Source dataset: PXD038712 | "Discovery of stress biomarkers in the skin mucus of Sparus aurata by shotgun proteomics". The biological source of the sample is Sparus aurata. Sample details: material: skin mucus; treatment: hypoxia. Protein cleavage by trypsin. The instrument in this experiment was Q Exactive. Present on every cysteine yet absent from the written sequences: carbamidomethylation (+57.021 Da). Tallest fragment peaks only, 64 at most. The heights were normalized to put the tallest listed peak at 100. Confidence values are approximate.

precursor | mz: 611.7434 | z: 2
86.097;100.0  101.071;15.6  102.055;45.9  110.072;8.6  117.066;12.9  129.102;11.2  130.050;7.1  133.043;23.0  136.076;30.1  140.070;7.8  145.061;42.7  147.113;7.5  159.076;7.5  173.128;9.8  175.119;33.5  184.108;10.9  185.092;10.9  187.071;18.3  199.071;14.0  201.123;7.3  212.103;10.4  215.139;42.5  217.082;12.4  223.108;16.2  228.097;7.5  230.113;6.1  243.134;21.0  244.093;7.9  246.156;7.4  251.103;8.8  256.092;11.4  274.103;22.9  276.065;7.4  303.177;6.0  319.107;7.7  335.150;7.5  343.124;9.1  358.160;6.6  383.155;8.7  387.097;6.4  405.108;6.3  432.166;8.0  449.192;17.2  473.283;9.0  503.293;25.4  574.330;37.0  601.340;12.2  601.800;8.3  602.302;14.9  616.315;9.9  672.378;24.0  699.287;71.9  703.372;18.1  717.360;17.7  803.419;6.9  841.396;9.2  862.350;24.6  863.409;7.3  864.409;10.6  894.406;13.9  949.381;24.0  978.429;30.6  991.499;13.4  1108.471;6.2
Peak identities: y1 +R (175.119) | y2 +C (335.150) | y3 +N (449.192) | y5 +SY (699.287) | y6 +Y (862.350) | y7 +S (949.381) | b2 +SG (145.061) | b3 +E (274.103) | y3-NH3 (432.166) | b3-H2O (256.092) | b4-H2O (343.124) | a2 (117.066) | Imm-E (102.055) | Imm-C(cam) (133.043) | Imm-Y (136.076)
Best match: SGESYSYNCR
Conf.: 0.99
Could also be: none close
Theoretical neutral mass: 1221.4721 Da
Share of listed intensity explained: 35%
Cleavages seen: 7 of 9
Precursor neutral mass: 1221.472 Da
Residues the ladder does not order: S1-G2, S6-Y7
Further peaks fit a co-eluting peptide: IEDCEAGTVAR (2+), giving b2 (243.134) | y2 (246.156) | b3 (358.160) | y5 (503.293) | y6 (574.330) | y7 (703.372) | y8 (863.409) | y9 (978.429)